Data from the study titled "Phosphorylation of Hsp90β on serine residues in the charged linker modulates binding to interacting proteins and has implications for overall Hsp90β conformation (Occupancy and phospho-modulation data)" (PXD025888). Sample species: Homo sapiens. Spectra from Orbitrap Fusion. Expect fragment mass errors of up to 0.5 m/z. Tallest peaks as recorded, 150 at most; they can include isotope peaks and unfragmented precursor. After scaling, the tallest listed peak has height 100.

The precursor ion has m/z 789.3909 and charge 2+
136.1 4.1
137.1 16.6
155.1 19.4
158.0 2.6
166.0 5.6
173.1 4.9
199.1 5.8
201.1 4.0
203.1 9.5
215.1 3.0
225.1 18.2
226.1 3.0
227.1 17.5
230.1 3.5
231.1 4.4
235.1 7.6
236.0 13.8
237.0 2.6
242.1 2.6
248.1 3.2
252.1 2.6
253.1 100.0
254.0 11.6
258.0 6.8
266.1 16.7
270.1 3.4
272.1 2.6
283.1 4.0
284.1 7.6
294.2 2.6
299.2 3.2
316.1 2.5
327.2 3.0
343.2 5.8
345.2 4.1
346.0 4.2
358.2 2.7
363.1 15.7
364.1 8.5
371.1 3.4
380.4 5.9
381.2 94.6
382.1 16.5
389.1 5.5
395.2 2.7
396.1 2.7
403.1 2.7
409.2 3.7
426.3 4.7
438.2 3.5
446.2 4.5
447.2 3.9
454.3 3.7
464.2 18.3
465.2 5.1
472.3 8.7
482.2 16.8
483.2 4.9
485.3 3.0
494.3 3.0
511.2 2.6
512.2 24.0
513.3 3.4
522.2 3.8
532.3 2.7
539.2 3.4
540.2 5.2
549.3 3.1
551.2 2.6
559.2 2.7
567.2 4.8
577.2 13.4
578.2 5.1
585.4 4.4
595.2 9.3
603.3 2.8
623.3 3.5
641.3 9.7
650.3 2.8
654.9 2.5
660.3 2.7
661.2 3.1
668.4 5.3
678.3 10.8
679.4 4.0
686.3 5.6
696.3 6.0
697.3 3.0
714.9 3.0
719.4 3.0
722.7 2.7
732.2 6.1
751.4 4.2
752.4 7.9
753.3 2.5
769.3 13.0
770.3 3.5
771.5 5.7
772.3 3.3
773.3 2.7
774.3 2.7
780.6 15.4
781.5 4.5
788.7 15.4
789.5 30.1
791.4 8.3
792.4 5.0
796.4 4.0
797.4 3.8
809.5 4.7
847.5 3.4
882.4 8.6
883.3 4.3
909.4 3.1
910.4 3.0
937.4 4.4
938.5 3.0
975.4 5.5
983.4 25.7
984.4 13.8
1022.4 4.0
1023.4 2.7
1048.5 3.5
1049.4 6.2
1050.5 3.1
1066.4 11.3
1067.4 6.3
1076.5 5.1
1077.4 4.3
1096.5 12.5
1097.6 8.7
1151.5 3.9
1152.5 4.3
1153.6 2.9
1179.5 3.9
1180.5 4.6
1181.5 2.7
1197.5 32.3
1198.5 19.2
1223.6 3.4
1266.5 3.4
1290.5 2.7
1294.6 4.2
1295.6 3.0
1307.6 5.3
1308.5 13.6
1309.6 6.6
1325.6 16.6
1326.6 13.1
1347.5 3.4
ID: DHQTITIQEMPEK(+8)
P(correct): 0.99
Modified residues: a heavy SILAC label on K13
Mass error: +1.6 ppm
Share of listed intensity explained: 61%
Taxon: Homo sapiens
Measured neutral mass: 1576.767 Da
Order not shown by the fragments: D1-H2, Q3-T4
Fragment ions: 137.1 is y1-H2O | 155.1 is y1 | 225.1 is a2 | 235.1 is b2-H2O | 236.0 is b2-NH3 | 253.1 is b2 | 266.1 is y2-H2O | 284.1 is y2 | 363.1 is b3-H2O | 381.2 is y3 | 382.1 is y3 iso1 | 454.3 is a4 | 464.2 is b4-H2O | 482.2 is b4 | 483.2 is b4 iso1 | 512.2 is y4 | 513.3 is y4 iso1 | 577.2 is b5-H2O | 595.2 is b5 | 623.3 is y5-H2O | 641.3 is y5 | 678.3 is b6-H2O | 696.3 is b6 | 697.3 is b6 iso1 | 752.4 is y6-NH3 | 753.3 is y6-NH3 iso1 | 769.3 is y6 | 770.3 is y6 iso1 | 780.6 is precursor-H2O²⁺ | 791.4 is b7-H2O | 809.5 is b7 | 882.4 is y7 | 883.3 is y7 iso1 | 937.4 is b8 | 938.5 is b8 iso1 | 983.4 is y8 | 984.4 is y8 iso1 | 1048.5 is b9-H2O | 1049.4 is b9-NH3 | 1050.5 is b9-NH3 iso1 | 1066.4 is b9 | 1067.4 is b9 iso1 | 1096.5 is y9 | 1097.6 is y9 iso1 | 1197.5 is y10 or b10 | 1294.6 is b11 | 1295.6 is b11 iso1 | 1308.5 is y11-NH3 | 1309.6 is y11-NH3 iso1 | 1325.6 is y11 | 1326.6 is y11 iso1